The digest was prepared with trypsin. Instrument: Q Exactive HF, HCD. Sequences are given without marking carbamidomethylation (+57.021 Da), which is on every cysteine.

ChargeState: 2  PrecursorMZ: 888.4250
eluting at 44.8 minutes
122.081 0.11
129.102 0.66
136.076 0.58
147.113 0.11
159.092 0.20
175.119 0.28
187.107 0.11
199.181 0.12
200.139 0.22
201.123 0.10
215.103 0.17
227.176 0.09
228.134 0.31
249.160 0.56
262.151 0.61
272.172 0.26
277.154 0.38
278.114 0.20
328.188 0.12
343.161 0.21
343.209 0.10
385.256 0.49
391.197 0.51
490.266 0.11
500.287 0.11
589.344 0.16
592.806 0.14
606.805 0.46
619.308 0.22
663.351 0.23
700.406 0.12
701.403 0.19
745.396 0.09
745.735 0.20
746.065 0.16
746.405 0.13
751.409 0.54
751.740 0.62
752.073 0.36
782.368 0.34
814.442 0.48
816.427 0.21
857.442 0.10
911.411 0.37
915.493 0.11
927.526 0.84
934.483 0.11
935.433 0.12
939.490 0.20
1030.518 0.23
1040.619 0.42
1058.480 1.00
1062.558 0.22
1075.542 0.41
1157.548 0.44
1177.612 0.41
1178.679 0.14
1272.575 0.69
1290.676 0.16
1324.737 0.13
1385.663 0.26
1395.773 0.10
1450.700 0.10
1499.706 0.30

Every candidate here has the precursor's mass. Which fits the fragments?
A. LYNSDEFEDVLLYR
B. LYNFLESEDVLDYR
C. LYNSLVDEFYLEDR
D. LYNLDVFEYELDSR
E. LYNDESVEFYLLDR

LYNLDVFEYELDSR, choice D. Matched fragment ions of the b and y series: 5 for A, 5 for B, 5 for C, 13 for D and 5 for E.

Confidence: near certain
Fragment assignments:
  136.076 Imm-Y
  175.119 y1
  249.160 a2
  262.151 y2
  277.154 b2
  328.188 internal LDV
  343.161 internal NLD
  391.197 b3
  490.266 y4
  619.308 b5
  782.368 y6
  911.411 y7
  1058.480 y8
  1157.548 b9
  1272.575 y10
  1385.663 y11
  1499.706 y12